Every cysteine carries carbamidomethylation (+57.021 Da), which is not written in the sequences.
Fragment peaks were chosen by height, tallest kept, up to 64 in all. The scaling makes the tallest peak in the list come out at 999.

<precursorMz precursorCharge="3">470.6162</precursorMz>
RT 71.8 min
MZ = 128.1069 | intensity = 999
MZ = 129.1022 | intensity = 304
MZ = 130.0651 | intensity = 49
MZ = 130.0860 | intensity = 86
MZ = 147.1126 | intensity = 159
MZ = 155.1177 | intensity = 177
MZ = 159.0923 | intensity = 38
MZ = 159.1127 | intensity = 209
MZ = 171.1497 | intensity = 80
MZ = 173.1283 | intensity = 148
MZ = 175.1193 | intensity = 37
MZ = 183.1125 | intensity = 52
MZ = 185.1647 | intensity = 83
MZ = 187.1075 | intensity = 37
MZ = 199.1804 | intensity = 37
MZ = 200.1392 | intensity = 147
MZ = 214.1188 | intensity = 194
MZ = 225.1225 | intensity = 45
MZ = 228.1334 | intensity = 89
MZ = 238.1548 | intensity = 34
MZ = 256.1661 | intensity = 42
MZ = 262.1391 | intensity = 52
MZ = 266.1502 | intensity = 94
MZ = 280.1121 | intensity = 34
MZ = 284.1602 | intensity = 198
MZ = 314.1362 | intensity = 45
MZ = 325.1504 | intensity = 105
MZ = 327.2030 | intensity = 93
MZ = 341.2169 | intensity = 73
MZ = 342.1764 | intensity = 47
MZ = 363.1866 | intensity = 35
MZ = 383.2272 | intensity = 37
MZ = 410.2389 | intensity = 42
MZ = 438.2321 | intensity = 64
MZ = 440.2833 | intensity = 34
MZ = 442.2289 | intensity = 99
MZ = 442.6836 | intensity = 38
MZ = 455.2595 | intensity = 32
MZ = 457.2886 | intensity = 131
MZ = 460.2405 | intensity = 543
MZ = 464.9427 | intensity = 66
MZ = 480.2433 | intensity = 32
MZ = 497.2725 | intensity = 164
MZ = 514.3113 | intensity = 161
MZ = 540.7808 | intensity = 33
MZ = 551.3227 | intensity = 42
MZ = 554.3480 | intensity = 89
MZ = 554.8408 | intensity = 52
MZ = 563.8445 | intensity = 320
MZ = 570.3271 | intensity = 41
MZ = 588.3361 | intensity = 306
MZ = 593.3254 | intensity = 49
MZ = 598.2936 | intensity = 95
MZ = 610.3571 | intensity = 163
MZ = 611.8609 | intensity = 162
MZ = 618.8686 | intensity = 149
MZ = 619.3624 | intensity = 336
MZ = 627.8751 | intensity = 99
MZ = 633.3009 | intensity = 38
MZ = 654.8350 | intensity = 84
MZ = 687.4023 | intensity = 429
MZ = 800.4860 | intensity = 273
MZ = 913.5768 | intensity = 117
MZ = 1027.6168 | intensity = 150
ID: [Acetyl]-LQVNLLVKPSEK, 99%
Monoisotopic mass: 1408.8290 Da
Precursor mass error: -1.6 ppm
Taxon: Homo sapiens
Observed mass: 1408.827 Da
Residues whose order the peaks leave open: S10-E11
Peak assignments: a1 = 128.1069, y1-H2O = 129.1022, y1-NH3 = 130.0860, y1 = 147.1126, internal-QV-CO = 200.1392, internal-VN = 214.1188, internal-QV = 228.1334, a2 = 256.1661, b2-H2O = 266.1502, b2 = 284.1602, internal-PSE = 314.1362, internal-VNL = 327.2030, internal-NLL = 341.2169, internal-QVN = 342.1764, y3 = 363.1866, b3 = 383.2272, internal-VNLL = 440.2833, y4-H2O = 442.2289, internal-QVNL = 455.2595, y8++ = 457.2886, y4 = 460.2405, prec-NH3+++ = 464.9427, b4-NH3 = 480.2433, b4 = 497.2725, y9++ = 514.3113, y10-H2O++ = 554.8408, y10++ = 563.8445, y5-H2O = 570.3271, y5 = 588.3361, b5-NH3 = 593.3254, b5 = 610.3571, y11-H2O++ = 618.8686, y11-NH3++ = 619.3624, y11++ = 627.8751, y6 = 687.4023, y7 = 800.4860, y8 = 913.5768, y9 = 1027.6168

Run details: This one is from Homo sapiens. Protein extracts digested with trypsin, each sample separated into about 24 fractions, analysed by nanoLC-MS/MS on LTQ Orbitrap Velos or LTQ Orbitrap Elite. Protease: trypsin. Ions fragmented via HCD.